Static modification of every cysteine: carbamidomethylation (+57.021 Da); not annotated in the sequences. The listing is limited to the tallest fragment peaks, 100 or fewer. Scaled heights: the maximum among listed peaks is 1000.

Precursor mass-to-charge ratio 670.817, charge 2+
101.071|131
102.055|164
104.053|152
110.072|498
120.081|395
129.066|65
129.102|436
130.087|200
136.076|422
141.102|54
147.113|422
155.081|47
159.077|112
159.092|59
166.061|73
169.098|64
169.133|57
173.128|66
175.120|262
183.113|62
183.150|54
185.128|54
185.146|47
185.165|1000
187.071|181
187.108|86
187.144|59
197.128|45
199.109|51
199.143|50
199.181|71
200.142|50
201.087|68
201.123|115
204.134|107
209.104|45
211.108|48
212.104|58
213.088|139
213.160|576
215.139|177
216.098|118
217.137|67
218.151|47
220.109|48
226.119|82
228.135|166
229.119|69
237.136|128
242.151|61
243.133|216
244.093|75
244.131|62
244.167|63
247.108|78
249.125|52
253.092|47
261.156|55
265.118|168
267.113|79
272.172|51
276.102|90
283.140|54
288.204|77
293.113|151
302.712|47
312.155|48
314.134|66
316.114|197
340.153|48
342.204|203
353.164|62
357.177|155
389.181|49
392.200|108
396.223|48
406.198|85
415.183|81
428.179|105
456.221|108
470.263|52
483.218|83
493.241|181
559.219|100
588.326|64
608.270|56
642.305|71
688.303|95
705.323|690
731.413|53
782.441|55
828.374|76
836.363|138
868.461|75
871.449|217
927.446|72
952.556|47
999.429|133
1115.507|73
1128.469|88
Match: VLEYMPDTNMK - 99%
Chemical formula: C58H93N13O19S2; Explained intensity: 43%; Bond coverage: 8 of 10; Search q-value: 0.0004; Source protein: Probable ATP-dependent RNA helicase DDX23 (ddx-23, Q95QN2); Observed mass: 1339.619 Da; Stretches of unproven order: V1-L2, N9-M10
Fragment ions: 102.055 E immonium; 104.053 M immonium; 129.102 y1-H2O; 130.087 y1-NH3; 136.076 Y immonium; 147.113 y1; 185.165 a2; 213.160 b2; 314.134 int. PDT; 342.204 b3; 353.164 y6 2+; 392.200 y3; 406.198 int. LEY; 428.179 int. PDTN; 493.241 y4; 559.219 int. PDTNM; 608.270 y5; 688.303 y6-NH3; 705.323 y6; 836.363 y7; 999.429 y8; 1128.469 y9

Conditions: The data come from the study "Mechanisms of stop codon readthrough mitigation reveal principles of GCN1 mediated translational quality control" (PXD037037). The study's record names Caenorhabditis elegans and Homo sapiens. Digestion enzyme: trypsin. MS2 spectra: HCD, acquired on Q Exactive HF.